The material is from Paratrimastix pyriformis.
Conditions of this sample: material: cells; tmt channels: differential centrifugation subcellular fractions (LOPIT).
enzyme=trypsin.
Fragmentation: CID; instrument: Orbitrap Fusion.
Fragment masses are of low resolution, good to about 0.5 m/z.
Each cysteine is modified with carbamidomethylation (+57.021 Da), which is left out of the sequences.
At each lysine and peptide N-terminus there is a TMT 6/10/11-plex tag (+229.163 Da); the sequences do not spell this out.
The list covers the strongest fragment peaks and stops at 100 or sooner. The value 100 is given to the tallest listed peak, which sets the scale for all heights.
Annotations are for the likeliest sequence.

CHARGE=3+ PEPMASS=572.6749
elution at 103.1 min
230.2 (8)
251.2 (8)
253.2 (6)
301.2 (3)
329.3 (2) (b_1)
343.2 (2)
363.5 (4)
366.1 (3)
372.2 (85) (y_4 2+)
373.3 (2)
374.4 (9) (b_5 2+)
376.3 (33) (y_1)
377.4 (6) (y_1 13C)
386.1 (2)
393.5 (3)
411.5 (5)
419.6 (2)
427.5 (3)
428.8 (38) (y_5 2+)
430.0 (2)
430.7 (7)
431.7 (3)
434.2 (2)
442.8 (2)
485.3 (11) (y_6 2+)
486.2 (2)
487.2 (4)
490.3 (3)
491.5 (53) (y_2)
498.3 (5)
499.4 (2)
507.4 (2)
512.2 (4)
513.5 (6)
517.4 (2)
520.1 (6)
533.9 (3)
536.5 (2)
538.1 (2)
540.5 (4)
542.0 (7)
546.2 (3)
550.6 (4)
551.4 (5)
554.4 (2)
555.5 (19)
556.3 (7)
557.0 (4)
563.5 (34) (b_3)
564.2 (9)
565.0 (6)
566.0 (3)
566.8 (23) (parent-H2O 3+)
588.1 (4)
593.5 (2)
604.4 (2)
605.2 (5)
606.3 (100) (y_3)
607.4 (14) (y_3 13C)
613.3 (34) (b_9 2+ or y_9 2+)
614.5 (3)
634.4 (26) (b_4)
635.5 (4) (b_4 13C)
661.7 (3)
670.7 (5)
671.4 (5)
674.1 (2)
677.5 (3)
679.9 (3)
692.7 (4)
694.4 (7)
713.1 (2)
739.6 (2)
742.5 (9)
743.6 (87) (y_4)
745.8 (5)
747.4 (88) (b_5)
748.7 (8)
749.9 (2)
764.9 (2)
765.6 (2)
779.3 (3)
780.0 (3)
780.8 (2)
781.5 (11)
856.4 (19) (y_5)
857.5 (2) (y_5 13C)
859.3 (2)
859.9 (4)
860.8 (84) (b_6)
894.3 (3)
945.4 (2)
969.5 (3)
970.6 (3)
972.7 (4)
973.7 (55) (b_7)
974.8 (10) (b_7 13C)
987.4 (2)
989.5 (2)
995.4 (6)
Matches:
* VYAALILHDDK, probability 99%
Formula: C74[13C]8H132N16[15N]2O21 | Precursor error: +0.3 ppm | Explained intensity: 72% | Cleavages seen: 9 of 10 | Organism: Paratrimastix pyriformis | Order not fixed by the main ion series: Y2-A3